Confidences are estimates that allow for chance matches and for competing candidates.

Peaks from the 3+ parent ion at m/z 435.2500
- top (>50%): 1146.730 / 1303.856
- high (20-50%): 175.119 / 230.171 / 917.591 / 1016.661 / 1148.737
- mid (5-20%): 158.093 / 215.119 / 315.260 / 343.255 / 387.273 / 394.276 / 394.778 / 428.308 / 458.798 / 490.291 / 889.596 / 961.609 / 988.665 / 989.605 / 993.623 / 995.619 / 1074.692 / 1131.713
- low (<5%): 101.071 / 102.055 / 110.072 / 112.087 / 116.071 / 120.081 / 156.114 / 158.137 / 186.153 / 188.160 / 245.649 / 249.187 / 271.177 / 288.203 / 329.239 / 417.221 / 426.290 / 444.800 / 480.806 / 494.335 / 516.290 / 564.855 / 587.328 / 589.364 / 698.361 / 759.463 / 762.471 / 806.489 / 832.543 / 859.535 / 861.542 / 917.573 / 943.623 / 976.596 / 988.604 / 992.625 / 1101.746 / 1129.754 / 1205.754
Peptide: [TMT6plex]-LM[Oxidation]VQAVNQR
Conf.: firm
Modifications: a TMT 6/10/11-plex tag on the N-terminus and oxidation on M2
Monoisotopic mass: 1302.7281 Da
Share of listed intensity explained: 22%
Cleavages seen: 7 of 8
From protein: Palladin (PALLD, Q8WX93)
Protein's organism: Homo sapiens
Neutral mass: 1302.728 Da
Fragment matches: 101.071 -> Imm-Q | 112.087 -> Imm-R-NH3 | 158.093 -> y1-NH3 | 175.119 -> y1 | 230.171 -> intact tag | 315.260 -> a1 | 343.255 -> b1 | 417.221 -> y3 | 426.290 -> b2-CH4SO | 490.291 -> b2 | 516.290 -> y4 | 587.328 -> y5 | 589.364 -> b3 | 698.361 -> y6-NH3

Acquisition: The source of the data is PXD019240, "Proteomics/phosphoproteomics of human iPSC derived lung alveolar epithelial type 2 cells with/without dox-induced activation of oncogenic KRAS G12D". This one is from Homo sapiens. Sample details: strain: iPSC line with NKX2-1 GFP and SFTPC tdTomato reporters; material: iPSC-derived alveolar epithelial type 2 cells; genotype: doxycycline-inducible KRAS G12D in AAVS1; extract: whole proteome; tmt mix: doxycycline vs vehicle. The proteins were cleaved with trypsin. The mass spectrometer used for acquisition was Q Exactive HF-X. Processing: isotope clusters collapsed and converted to charge 1; other peaks left as measured.